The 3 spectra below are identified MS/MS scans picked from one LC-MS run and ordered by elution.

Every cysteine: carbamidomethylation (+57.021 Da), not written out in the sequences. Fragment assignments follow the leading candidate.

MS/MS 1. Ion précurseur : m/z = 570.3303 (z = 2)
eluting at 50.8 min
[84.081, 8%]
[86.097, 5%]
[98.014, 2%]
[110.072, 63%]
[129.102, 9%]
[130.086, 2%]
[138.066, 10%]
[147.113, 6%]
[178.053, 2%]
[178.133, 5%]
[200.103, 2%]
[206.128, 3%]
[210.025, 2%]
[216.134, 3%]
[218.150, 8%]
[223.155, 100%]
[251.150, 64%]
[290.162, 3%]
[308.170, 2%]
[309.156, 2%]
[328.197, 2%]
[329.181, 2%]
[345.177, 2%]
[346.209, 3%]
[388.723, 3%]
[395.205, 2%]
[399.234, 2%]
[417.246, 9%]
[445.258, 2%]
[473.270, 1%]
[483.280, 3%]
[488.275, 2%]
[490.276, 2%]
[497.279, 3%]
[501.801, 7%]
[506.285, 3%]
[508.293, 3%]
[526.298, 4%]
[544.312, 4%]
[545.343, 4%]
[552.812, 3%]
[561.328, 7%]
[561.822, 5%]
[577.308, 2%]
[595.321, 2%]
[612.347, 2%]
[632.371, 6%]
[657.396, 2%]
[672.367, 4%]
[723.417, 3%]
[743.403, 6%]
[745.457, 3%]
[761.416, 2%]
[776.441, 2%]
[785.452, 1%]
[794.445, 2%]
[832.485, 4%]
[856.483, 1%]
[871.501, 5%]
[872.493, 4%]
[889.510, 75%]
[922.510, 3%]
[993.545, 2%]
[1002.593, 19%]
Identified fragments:
y1 147.113
y2 218.150
y3 346.209
y4 417.246
y5 545.343
y6 632.371
y7 745.457
y8 832.485
y9 889.510
y9++ 445.258
y10 1002.593
y10++ 501.801
b2 251.150
b3 308.170
b4 395.205
b5 508.293
b6 595.321
b7 723.417
b8 794.445
b9 922.510
b10 993.545
b10++ 497.279
y1-H2O 129.102
y1-NH3 130.086
y3-H2O 328.197
y3-NH3 329.181
y4-H2O 399.234
y9-H2O 871.501
y9-NH3 872.493
b3-H2O 290.162
b5-H2O 490.276
b6-H2O 577.308
b8-H2O 776.441
b8-H2O++ 388.723
b10-H2O++ 488.275
a2 223.155
parent-H2O++ 561.328
parent-NH3++ 561.822
int AQ 200.103
int SK 216.134
int GSLS 345.177
imm. K-NH3 84.081
imm. L/I 86.097
imm. H 110.072
Peptide call: HIGSLSKAQAK (confident)

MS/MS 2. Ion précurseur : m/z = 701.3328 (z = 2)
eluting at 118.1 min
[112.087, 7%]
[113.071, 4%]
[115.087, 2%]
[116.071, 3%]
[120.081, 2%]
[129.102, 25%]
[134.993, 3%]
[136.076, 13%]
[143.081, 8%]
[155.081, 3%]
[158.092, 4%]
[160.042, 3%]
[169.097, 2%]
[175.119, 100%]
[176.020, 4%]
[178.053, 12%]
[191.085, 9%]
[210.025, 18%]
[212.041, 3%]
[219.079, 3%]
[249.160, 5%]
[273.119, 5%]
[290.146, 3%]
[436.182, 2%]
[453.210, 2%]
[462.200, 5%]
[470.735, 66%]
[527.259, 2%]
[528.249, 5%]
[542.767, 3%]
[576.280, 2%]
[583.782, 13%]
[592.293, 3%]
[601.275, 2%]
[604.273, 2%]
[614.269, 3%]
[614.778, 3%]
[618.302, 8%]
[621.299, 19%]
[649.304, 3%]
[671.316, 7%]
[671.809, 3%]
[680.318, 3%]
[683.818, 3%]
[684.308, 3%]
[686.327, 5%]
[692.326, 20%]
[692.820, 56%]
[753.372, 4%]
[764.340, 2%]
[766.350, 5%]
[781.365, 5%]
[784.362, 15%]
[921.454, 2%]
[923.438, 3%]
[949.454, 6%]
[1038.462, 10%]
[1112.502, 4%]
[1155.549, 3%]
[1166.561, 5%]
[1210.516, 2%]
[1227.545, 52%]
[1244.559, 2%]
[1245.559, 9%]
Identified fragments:
y1 175.119
y2 290.146
y3 453.210
y5 621.299
y6 784.362
y7++ 470.735
y8++ 528.249
y9++ 592.293
b2 219.079
b4 462.200
b5 618.302
b6 781.365
b8 949.454
b10 1227.545
y1-NH3 158.092
y2-NH3 273.119
y3-NH3 436.182
y5-NH3 604.273
y6-H2O 766.350
y7-NH3 923.438
y8-NH3 1038.462
y9-NH3 1166.561
y9-NH3++ 583.782
y10-NH3++ 649.304
b5-NH3 601.275
b6-NH3 764.340
b10-NH3 1210.516
a2 191.085
a6 753.372
a8 921.454
parent-H2O++ 692.326
parent-NH3++ 692.820
int PA 169.097
imm. R-NH3 112.087
imm. Y 136.076
Peptide call: SMKDRYPAYDR (confident)

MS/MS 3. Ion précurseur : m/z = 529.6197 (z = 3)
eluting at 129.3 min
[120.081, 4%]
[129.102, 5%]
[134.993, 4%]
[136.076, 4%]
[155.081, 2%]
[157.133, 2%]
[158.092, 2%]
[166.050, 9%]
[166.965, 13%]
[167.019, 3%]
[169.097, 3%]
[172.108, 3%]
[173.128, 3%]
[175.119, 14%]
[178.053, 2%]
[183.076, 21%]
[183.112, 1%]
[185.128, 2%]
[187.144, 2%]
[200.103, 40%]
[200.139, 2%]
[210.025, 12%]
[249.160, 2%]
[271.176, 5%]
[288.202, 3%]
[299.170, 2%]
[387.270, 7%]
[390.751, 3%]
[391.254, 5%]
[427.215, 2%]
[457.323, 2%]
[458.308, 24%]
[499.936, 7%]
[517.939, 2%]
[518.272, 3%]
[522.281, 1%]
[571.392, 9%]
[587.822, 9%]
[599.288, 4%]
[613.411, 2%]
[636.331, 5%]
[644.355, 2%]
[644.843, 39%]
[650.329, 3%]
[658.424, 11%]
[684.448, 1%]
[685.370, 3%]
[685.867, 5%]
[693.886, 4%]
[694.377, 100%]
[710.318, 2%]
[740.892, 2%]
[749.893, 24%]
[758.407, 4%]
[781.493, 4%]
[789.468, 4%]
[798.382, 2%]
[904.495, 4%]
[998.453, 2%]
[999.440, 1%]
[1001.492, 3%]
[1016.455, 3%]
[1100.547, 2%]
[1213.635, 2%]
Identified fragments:
y1 175.119
y2 288.202
y3 387.270
y4 458.308
y5 571.392
y6 658.424
y7 789.468
y8 904.495
y10++ 587.822
y11++ 644.843
y12++ 694.377
y13++ 758.407
b2 200.103
b3 299.170
b7 798.382
b9 1016.455
b12++ 650.329
y1-NH3 158.092
y9-NH3++ 522.281
y11-NH3++ 636.331
y12-H2O++ 685.370
y12-NH3++ 685.867
y13-NH3++ 749.893
b2-NH3 183.076
b9-H2O 998.453
b9-NH3 999.440
a2 172.108
a3 271.176
int IA-CO 157.133
int IA 185.128
Peptide call: AQVNNRDMSIAVLR (confident)

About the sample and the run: Protease used: trypsin. Data were collected on Q Exactive.